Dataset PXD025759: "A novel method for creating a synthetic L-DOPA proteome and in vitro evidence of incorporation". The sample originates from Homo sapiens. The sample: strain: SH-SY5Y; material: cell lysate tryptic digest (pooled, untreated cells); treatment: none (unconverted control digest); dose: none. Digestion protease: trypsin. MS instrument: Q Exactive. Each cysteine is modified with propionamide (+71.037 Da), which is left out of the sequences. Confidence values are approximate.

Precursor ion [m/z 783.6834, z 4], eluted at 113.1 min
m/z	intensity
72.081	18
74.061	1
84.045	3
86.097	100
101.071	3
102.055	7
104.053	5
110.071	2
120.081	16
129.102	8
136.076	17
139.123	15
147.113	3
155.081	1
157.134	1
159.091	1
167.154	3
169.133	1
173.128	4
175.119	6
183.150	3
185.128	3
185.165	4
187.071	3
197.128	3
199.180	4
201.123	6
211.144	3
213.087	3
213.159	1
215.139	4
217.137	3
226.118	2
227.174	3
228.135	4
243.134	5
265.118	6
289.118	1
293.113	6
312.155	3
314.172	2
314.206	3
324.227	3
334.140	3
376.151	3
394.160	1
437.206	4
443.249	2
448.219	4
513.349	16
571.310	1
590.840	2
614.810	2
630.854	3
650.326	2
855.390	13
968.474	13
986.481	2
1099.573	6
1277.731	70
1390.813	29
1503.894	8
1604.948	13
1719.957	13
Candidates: no confident match
Measured neutral mass: 3130.704 Da